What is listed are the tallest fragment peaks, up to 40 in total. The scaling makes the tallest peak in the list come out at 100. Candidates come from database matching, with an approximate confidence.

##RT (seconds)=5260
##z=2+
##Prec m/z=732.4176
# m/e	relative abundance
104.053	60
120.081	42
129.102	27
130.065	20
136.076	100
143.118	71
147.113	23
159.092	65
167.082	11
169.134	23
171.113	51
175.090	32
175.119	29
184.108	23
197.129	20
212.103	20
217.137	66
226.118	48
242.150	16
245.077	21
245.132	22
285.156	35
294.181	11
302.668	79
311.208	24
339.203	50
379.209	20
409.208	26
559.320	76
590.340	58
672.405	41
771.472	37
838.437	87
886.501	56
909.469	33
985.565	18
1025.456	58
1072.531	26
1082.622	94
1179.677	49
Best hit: GINPPVDVLPSLSR - 99%
Modified residues: none; Formula: C65H110N18O20; Precursor mass error: +4.3 ppm; Matched intensity: 39%; Cleavages seen: 9 of 13; Precursor neutral mass: 1462.821 Da; Order not shown by the fragments: G1-I2, P10-S13
Explained peaks:
1082.622	y10
559.320	y5
143.118	a2
590.340	y11^2
886.501	y8
171.113	b2
1179.677	y11
672.405	y6
771.472	y7
285.156	b3
175.119	y1
409.208	int PPVD
985.565	y9
294.181	int PPV

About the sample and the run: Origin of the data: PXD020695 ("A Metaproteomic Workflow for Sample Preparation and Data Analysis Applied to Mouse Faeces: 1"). The sample: organism: mouse gut metagenome; material: faeces. The digestion used trypsin. Mass spectrometer Q Exactive HF, fragmentation HCD.